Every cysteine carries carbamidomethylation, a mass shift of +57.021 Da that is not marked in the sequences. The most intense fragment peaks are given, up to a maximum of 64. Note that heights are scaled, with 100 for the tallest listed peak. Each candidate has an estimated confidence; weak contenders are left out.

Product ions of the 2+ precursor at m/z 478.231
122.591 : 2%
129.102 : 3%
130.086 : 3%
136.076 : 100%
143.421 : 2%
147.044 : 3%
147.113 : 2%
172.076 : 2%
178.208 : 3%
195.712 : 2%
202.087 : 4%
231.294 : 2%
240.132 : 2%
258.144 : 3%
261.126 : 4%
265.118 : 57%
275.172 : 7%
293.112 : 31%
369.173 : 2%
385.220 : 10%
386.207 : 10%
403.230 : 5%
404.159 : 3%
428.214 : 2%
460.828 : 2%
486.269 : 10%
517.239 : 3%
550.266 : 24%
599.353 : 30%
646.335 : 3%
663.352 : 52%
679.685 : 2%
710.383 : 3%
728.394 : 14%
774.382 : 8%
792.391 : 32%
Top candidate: YEIM(ox)QQK
Probability: 99%
Modified residues: oxidation on M4 | Formula: C41H66N10O14S | Theoretical neutral mass: 954.4481 Da | Matched intensity: 91% | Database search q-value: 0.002 | Observed mass: 954.447 Da | Stretches of unproven order: none
Assignments: y1 +K (147.113) | y2 +Q (275.172) | y3 +Q (403.230) | y4 +M(ox) (550.266) | y5 +I (663.352) | y6 +E (792.391) | b2 +YE (293.112) | y1-H2O (129.102) | y1-NH3 (130.086) | y2-NH3 (258.144) | y3-H2O (385.220) | y3-NH3 (386.207) | y4-CH4SO (486.269) | y5-CH4SO (599.353) | y6-CH4SO (728.394) | y6-H2O (774.382) | a2 (265.118) | IM(ox) internal (261.126) | M(ox)QQ internal (404.159) | imm Y (136.076)

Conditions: Species in the dataset: Spodoptera frugiperda and Trichoplusia ni. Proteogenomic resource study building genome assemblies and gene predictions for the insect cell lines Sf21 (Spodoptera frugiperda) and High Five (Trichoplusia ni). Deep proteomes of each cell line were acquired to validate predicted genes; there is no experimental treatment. Conditions of this sample: strain: High Five; material: cells; extract: tryptic peptides, high pH reversed-phase prefractionated; method: MaxQuant Andromeda peak list, HCD FTMS. The digest was prepared with trypsin. Fragment m/z values are singly charged equivalents where a charge could be assigned, and as recorded otherwise.